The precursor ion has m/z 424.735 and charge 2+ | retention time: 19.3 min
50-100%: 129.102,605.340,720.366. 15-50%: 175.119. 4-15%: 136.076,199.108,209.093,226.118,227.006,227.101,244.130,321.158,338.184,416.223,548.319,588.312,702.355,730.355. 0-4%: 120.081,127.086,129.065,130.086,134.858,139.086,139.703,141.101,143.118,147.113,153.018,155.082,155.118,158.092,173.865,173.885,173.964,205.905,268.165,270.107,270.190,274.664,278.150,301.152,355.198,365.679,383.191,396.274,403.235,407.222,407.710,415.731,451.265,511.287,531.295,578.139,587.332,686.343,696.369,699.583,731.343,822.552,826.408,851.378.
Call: KDGPLYR
Probability correct: 0.99
Modified residues: none | Molecular formula: C38H61N11O11 | Bonds covered: 6 of 6 | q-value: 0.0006 | From protein: Histone acetyltransferase KAT6A (KAT6A, Q92794) | Residues: 162-168 | Protein's organism: Homo sapiens | Neutral mass: 847.455 Da | Specificity: one end was not made by the enzyme | Order not shown by the fragments: none
Peak identities: int GP-28 127.086; imm. Y 136.076; int GP 155.082; y1-17 158.092; y1 175.119; b2-18 226.118; b2-17 227.101; b2 244.130; int GPL 268.165; int DGP 270.107; y4^2 274.664; b3 301.152; y2-17 321.158; y2 338.184; int DGPL 383.191; prec-18^2 415.731; prec-17^2 416.223; y3 451.265; b5 511.287; y4-17 531.295; y4 548.319; y5-17 588.312; y5 605.340; y6-18 702.355; y6 720.366

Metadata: Biological source: Homo sapiens. Protein cleavage by trypsin. Spectra from Orbitrap Exploris 480, fragmentation method HCD.